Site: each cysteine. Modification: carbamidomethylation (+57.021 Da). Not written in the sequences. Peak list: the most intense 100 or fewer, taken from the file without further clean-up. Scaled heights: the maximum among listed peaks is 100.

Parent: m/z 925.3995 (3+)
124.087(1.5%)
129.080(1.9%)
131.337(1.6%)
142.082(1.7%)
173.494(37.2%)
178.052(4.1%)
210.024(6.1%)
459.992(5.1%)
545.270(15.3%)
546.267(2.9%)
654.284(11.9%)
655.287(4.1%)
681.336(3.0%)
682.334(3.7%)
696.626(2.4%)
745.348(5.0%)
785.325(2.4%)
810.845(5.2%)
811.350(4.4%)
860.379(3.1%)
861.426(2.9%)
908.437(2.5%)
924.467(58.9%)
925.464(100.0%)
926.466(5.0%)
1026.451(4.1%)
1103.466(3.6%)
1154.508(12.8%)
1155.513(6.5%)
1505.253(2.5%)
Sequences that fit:
1) [Gln->pyro-Glu]-QRQEEPSTSQPMSTTNEDAEPESGR, 0.90
Molecular formula: C109H172N34O49S; Calculated monoisotopic mass: 2773.1733 Da; Intensity explained: 24%; Backbone bonds with an ion: 7 of 24
Assignments:
* 545.27 = y5+
* 745.35 = y7+
* 860.38 = y8+
* 1103.47 = y10+
* 810.85 = y15++
* 654.28 = b5+
* 1026.45 = b9+
* 1154.51 = b10+
* 655.29 = b5+ 13C
* 811.35 = y15++ 13C
* 1155.51 = b10+ 13C

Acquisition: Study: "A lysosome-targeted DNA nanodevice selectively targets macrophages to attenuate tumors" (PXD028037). The analysed material came from Mus musculus. Proteins were cut into peptides with trypsin. Instrument used: Orbitrap Fusion Lumos. Fragmentation used: HCD.